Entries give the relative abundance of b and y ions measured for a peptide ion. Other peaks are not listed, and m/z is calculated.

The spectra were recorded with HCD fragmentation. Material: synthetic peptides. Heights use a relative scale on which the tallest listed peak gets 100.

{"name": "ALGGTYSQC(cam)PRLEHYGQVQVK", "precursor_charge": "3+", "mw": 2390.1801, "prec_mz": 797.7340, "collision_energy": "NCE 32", "data": {"147.113": [20, "y1"], "185.128": [38, "b2"], "242.150": [9, "b3"], "246.181": [8, "y2"], "299.171": [5, "b4"], "374.240": [13, "y3"], "400.219": [3, "b5"], "473.308": [6, "y4"], "658.388": [9, "y6"], "717.346": [3, "b13^2"], "727.399": [20, "y12^2"], "807.414": [17, "y13^2"], "821.452": [11, "y7"], "871.444": [17, "y14^2"], "914.960": [56, "y15^2"], "958.510": [9, "y8"], "996.491": [50, "y16^2"], "1047.015": [12, "y17^2"], "1075.526": [15, "y18^2"], "1104.037": [100, "y19^2"]}}

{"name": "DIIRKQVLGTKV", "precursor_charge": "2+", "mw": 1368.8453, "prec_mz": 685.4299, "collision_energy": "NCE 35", "data": {"118.086": [2, "y1"], "229.118": [33, "b2"], "246.181": [100, "y2"], "342.202": [4, "b3"], "347.229": [16, "y3"], "377.732": [8, "b6^2"], "404.250": [40, "y4"], "427.266": [8, "b7^2"], "483.808": [5, "b8^2"], "498.303": [29, "b4"], "512.319": [5, "b9^2"], "517.334": [20, "y5"], "562.843": [6, "b10^2"], "571.374": [5, "y10^2"], "616.403": [8, "y6"], "626.398": [30, "b5"], "626.890": [69, "b11^2"], "627.916": [17, "y11^2"], "744.461": [3, "y7"], "754.457": [35, "b6"], "853.525": [52, "b7"], "872.556": [6, "y8"], "966.609": [65, "b8"], "1023.631": [52, "b9"], "1028.657": [5, "y9"], "1124.679": [36, "b10"], "1141.742": [11, "y10"]}}

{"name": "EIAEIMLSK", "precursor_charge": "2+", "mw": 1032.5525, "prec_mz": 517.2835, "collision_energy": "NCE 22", "data": {"147.113": [15, "y1"], "234.145": [24, "y2"], "243.134": [19, "b2"], "314.171": [6, "b3"], "347.229": [19, "y3"], "396.220": [41, "y7^2"], "452.762": [1, "y8^2"], "478.269": [60, "y4"], "591.353": [75, "y5"], "720.396": [39, "y6"], "791.433": [100, "y7"]}}

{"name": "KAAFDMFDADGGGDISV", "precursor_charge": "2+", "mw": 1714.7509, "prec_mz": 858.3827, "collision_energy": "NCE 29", "data": {"118.086": [17, "y1"], "200.139": [9, "b2"], "205.118": [100, "y2"], "271.176": [10, "b3"], "318.202": [6, "y3"], "418.245": [17, "b4"], "533.272": [26, "b5"], "556.740": [7, "b10^2"], "585.250": [9, "b11^2"], "604.294": [5, "y7"], "613.761": [5, "b12^2"], "664.312": [28, "b6"], "699.785": [45, "b14^2"], "799.843": [20, "b16^2"], "811.381": [41, "b7"], "926.408": [29, "b8"], "997.445": [25, "b9"], "1112.472": [40, "b10"], "1169.493": [7, "b11"], "1226.515": [8, "b12"], "1283.536": [7, "b13"], "1398.563": [72, "b14"], "1511.647": [9, "b15"]}}

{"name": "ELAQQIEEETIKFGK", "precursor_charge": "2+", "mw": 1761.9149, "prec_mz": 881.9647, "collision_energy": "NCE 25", "data": {"204.134": [46, "y2"], "243.134": [18, "b2"], "351.203": [46, "y3"], "479.298": [55, "y4"], "570.288": [31, "b5"], "683.372": [17, "b6"], "725.383": [16, "y12^2"], "760.901": [100, "y13^2"], "817.443": [20, "y14^2"], "951.515": [16, "y8"], "1080.557": [76, "y9"], "1193.641": [69, "y10"], "1321.700": [21, "y11"]}}

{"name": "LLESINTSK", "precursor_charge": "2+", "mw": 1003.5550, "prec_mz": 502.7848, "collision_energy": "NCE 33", "data": {"147.113": [13, "y1"], "227.175": [39, "b2"], "234.145": [6, "y2"], "335.193": [11, "y3"], "356.218": [2, "b3"], "449.235": [17, "y4"], "562.320": [9, "y5"], "649.352": [42, "y6"], "778.394": [100, "y7"], "891.478": [23, "y8"]}}

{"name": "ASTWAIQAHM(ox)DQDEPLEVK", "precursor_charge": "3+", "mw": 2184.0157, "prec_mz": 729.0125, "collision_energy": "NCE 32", "data": {"147.113": [48, "y1"], "159.076": [13, "b2"], "246.181": [71, "y2"], "375.224": [20, "y3"], "446.203": [6, "b4"], "585.361": [78, "y5"], "678.804": [35, "b12^2"], "678.809": [35, "y11^2"], "714.327": [29, "y12^2"], "778.357": [23, "y13^2"], "829.420": [22, "b8"], "829.430": [22, "y7"], "834.898": [56, "y14^2"], "870.417": [100, "y15^2"], "957.489": [18, "y8"], "963.457": [33, "y16^2"], "1072.516": [30, "y9"], "1219.551": [25, "y10"], "1356.600": [11, "b12"], "1356.610": [11, "y11"], "1427.647": [8, "y12"]}}

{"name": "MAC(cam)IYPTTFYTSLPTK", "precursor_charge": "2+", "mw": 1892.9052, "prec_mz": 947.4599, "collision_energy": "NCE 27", "data": {"147.113": [1, "y1"], "203.085": [4, "b2"], "248.160": [1, "y2"], "345.213": [15, "y3"], "363.116": [64, "b3"], "458.297": [3, "y4"], "476.200": [18, "b4"], "545.329": [4, "y5"], "628.332": [3, "y11^2"], "639.263": [6, "b5"], "646.377": [5, "y6"], "709.864": [5, "y12^2"], "736.316": [1, "b6"], "809.440": [5, "y7"], "846.421": [1, "y14^2"], "956.509": [4, "y8"], "1057.556": [5, "y9"], "1158.604": [5, "y10"], "1255.657": [100, "y11"], "1418.720": [46, "y12"], "1531.804": [8, "y13"], "1691.835": [1, "y14"]}}

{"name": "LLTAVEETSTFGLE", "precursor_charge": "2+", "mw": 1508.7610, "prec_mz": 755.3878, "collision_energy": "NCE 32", "data": {"148.060": [100, "y1"], "227.175": [32, "b2"], "261.145": [36, "y2"], "328.223": [16, "b3"], "399.260": [13, "b4"], "498.329": [11, "b5"], "1249.631": [11, "b12"]}}